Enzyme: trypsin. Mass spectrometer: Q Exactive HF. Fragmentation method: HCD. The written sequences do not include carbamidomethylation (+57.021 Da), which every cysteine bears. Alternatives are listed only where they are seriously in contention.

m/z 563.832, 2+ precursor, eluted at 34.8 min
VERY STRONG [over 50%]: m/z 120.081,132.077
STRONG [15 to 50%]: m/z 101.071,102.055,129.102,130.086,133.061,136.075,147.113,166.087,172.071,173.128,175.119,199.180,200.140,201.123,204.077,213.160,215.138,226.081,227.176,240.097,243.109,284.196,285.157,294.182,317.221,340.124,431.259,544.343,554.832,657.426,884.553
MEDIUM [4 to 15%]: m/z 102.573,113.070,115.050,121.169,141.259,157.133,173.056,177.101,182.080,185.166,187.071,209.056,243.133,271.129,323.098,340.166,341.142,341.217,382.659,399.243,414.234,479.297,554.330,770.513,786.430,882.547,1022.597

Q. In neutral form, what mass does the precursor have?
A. 1125.649 Da, which is the difference m/z − 1.00728 multiplied by 2.

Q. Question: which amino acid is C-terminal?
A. Lysine, symbol K.

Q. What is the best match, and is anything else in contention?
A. NQNLILNGIK, 99%

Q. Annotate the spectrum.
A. 147.11 [y1], 317.22 [y3], 431.26 [y4], 544.34 [y5], 657.43 [y6], 770.51 [y7], 884.55 [y8], 243.11 [b2], 129.10 [y1-H2O], 130.09 [y1-NH3], 414.23 [y4-NH3], 226.08 [b2-NH3], 340.12 [b3-NH3], 554.83 [precursor-H2O++], 285.16 [internal-LNG], 341.22 [internal-NLI], 101.07 [imm. Q]

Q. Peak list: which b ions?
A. b2.